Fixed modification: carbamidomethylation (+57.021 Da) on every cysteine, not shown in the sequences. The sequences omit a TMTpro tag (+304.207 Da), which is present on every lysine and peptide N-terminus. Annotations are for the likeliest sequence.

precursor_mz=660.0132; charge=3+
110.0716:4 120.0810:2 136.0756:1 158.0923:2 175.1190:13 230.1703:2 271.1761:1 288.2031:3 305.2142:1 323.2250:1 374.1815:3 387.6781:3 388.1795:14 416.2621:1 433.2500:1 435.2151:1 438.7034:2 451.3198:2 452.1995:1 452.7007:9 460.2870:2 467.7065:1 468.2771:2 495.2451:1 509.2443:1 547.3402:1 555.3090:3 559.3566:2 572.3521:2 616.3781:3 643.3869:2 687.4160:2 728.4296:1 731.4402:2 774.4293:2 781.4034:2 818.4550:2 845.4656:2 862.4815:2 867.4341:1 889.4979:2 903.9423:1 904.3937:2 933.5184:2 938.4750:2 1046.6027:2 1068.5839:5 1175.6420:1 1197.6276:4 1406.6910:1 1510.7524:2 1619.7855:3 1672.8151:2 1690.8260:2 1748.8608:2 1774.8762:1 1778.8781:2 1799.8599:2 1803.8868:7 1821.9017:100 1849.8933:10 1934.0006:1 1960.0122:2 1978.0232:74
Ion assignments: {"175.12": "y(1) +R", "288.20": "y(2) +L", "460.29": "y(4) +TA", "559.36": "y(5) +V", "731.44": "y(7) +AT", "862.48": "y(8) +M", "933.52": "y(9) +A", "1046.60": "y(10) +I", "1197.63": "y(11) +E(na)", "1510.75": "y(14) +SPE", "468.28": "b(1) +Y", "555.31": "b(2) +S", "781.40": "b(4) +PE", "1619.79": "b(12)", "1690.83": "b(13) +A", "158.09": "y(1)-NH3", "271.18": "y(2)-NH3", "1406.69": "y(13)-NH3", "1672.82": "b(13)-H2O", "1978.02": "precursor", "136.08": "immonium Y", "305.21": "cleaved tag"}
Candidate sequences:
1) YSPEEIAMATVTALR plus a sodium ion in place of a proton (+21.982 Da), site not determined | good
Source protein: Fructose-bisphosphate aldolase (ALDOC, A0A9F2RCU9); Residues: 253-267; Taxon: Python bivittatus

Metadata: The sample was taken from Python bivittatus. The sample: material: heart ventricle tissue; mixed: pooled feeding timepoints (TMT multiplex). The proteins underwent trypsin digestion. Instrument of acquisition: Q Exactive HF-X. These are deconvoluted peaks, so an ion of higher charge, the precursor included, can appear at its 1+ m/z.